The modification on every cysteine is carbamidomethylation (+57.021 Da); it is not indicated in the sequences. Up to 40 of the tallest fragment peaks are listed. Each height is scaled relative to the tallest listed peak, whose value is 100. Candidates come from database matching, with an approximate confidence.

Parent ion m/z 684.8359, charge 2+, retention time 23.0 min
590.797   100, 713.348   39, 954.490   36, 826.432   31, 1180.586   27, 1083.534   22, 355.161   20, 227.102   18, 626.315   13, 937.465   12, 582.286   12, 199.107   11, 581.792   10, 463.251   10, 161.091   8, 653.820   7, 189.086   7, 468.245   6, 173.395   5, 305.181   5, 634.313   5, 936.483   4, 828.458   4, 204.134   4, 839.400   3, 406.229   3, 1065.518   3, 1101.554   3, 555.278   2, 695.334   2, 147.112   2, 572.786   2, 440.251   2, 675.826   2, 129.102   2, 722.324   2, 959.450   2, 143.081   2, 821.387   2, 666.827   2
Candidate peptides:
1. TSPEQLSYGTTGK: 99%
Elemental formula: C58H93N15O23
Cleavages seen: 12 of 12
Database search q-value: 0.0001
Taxon: Ferrimicrobium acidiphilum
Observed mass: 1367.657 Da
Residues whose order the peaks leave open: none
Annotation:
- y1, 147.112
- y2, 204.134
- y3, 305.181
- y4, 406.229
- y5, 463.251
- y6, 626.315
- y7, 713.348
- y8, 826.432
- y9, 954.490
- y10, 1083.534
- y11, 1180.586
- y11^2+, 590.797
- y12^2+, 634.313
- b2, 189.086
- y1-H2O, 129.102
- y7-H2O, 695.334
- y9-H2O, 936.483
- y9-NH3, 937.465
- y10-H2O, 1065.518
- y11-H2O^2+, 581.792
- y11-NH3^2+, 582.286
- a2, 161.091
- parent-H2O^2+, 675.826
- PE-CO internal, 199.107
- PE internal, 227.102
- PEQ internal, 355.161
- PEQL internal, 468.245
- PEQLS internal, 555.278

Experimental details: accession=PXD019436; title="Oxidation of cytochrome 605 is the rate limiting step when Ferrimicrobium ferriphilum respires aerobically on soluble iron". Material from Ferrimicrobium acidiphilum DSM 19497 was analysed. Experimental condition: run type: fraction series; strain: DSM 19497; material: cells; fraction: basic reverse phase fraction 05. The sample was digested using trypsin. Spectra were acquired by HCD fragmentation; the instrument was Orbitrap Fusion.